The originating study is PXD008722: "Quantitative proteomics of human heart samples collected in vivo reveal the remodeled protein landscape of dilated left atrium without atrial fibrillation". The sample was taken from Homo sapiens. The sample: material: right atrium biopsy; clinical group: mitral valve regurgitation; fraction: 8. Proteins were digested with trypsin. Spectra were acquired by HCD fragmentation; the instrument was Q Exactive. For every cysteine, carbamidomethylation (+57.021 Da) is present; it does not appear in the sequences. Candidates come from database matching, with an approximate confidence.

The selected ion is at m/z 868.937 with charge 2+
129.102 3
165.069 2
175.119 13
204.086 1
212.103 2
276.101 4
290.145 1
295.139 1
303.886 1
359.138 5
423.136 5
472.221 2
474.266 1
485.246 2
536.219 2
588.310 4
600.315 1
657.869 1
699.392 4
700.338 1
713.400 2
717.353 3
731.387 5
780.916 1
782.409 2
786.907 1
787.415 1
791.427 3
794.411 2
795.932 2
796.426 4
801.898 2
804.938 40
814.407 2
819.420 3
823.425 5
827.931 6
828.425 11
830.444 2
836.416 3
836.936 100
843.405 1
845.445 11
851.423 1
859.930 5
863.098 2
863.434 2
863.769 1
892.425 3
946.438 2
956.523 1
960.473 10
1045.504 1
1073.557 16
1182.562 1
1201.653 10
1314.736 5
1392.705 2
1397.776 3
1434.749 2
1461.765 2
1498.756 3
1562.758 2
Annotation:
- y1 +R, 175.119
- y2 +D, 290.145
- y4 +AI, 474.266
- y5 +N, 588.310
- y6 +E, 717.353
- y7 +K, 845.445
- y8 +D, 960.473
- y9 +L, 1073.557
- y10 +K, 1201.653
- y11 +L, 1314.736
- y11^2+, 657.869
- y12 +M(ox), 1461.765
- y12^2+, 731.387
- b2 +M(ox)Q, 276.101
- b3 +M(ox), 423.136
- b4 +L, 536.219
- b7 +KLD, 892.425
- b13, 1562.758
- y7-NH3, 828.425
- y12-CH4SO, 1397.776
- y12-CH4SO^2+, 699.392
- y13-NH3^2+, 786.907
- b2-CH4SO, 212.103
- b3-CH4SO, 359.138
- b4-CH4SO, 472.221
- b5-CH4SO, 600.315
- b6-CH4SO, 713.400
- b8-CH4SO, 956.523
- b13-CH4SO, 1498.756
- precursor-CH4SO^2+, 836.936
- precursor-H2O^2+, 859.930
- y13-NH3^2+ M+1, 787.415
Candidate peptides:
1. M(ox)QM(ox)LKLDKENAIDR: 0.50
2. M(ox)QM(ox)LKLDKENALDR: 0.50
Leucine and isoleucine cannot be told apart here.
Observed mass: 1735.859 Da